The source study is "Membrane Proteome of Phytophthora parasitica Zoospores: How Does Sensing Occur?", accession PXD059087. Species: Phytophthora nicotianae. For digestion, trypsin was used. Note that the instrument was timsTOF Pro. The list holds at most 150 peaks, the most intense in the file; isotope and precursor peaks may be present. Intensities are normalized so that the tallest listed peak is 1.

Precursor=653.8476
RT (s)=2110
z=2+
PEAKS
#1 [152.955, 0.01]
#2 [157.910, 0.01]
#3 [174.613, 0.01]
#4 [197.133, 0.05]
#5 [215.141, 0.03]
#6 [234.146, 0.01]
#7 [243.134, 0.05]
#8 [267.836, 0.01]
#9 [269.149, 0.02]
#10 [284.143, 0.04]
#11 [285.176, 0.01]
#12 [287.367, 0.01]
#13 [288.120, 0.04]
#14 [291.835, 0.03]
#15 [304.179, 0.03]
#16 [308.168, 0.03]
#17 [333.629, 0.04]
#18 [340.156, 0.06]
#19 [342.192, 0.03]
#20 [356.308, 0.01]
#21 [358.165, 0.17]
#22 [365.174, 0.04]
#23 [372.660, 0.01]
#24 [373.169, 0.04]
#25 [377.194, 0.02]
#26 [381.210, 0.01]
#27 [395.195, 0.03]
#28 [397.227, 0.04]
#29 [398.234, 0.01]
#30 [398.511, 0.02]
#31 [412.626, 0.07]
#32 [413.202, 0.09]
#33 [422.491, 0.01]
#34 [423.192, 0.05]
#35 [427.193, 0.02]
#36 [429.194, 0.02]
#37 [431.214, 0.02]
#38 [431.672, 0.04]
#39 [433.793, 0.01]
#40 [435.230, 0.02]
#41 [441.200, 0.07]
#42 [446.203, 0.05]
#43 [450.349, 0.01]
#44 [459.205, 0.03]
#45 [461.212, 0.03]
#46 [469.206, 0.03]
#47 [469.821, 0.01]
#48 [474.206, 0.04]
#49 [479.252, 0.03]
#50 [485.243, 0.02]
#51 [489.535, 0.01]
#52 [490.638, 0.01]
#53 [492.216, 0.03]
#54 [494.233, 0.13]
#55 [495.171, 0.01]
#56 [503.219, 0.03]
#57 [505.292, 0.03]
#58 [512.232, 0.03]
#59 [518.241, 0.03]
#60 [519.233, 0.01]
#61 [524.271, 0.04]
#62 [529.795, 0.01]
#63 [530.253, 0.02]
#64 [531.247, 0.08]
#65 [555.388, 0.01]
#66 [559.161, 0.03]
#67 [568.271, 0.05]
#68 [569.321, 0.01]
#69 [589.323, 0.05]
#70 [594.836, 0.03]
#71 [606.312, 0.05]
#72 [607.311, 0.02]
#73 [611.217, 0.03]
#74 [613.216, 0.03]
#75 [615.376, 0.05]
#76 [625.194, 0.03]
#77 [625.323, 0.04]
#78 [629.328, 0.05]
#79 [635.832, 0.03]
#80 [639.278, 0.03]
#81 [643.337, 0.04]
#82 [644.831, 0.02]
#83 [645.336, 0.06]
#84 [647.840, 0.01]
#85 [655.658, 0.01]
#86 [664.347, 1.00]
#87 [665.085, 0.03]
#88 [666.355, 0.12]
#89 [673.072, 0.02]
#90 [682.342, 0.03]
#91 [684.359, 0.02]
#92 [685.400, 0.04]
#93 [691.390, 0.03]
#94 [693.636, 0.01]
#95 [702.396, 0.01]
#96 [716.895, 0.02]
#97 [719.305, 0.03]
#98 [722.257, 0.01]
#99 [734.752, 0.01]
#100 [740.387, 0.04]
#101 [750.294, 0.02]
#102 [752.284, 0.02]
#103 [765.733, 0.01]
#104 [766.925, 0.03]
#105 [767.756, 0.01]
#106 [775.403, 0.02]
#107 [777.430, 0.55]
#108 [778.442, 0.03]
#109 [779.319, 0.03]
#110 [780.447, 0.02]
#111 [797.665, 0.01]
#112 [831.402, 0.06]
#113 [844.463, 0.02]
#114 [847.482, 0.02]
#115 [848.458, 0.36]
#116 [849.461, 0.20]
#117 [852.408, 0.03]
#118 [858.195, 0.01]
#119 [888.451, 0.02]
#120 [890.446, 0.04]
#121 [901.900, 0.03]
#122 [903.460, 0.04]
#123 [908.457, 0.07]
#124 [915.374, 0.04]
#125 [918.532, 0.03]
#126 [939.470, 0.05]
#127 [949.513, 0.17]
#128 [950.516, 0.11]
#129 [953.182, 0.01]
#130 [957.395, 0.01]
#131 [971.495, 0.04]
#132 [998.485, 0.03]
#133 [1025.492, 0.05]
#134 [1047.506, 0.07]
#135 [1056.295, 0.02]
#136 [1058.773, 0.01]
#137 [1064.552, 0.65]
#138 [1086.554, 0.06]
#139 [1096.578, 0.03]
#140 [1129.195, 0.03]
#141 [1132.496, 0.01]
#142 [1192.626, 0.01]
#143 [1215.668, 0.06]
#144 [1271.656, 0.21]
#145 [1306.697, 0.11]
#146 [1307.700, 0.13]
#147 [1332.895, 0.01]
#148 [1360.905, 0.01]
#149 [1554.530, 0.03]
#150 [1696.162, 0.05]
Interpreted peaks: 234.146 = y(2)+; 381.210 = y(3)+; 664.347 = y(5)+; 777.430 = y(6)+; 848.458 = y(7)+; 949.513 = y(8)+; 1064.552 = y(9)+; 589.323 = y(10)++; 243.134 = b(2)+; 358.165 = b(3)+; 459.205 = b(4)+; 530.253 = b(5)+; 643.337 = b(6)+; 740.387 = b(7)+; 1047.506 = y(9)-NH3+; 524.271 = y(9)-NH3++; 340.156 = b(3)-H2O+; 441.200 = b(4)-H2O+; 512.232 = b(5)-H2O+; 625.323 = b(6)-H2O+; 908.457 = b(8)-H2O+; 215.141 = a(2)+; 431.214 = a(4)+; 644.831 = precursor-H2O++; 645.336 = precursor-NH3++; 284.143 = PW internal; 288.120 = N[Deamidated]TA internal; 397.227 = LPW internal; 518.241 = PWFS internal; 398.234 = LPW internal isotope; 849.461 = y(7)+ isotope; 950.516 = y(8)+ isotope
Potential peptides:
1) EIN[Deamidated]TALPWFSK [0.90]
PTMs: deamidation on N3; Elemental formula: C62H91N13O18; Calculated monoisotopic mass: 1305.6605 Da; Matched intensity: 53%; Observed mass: 1305.681 Da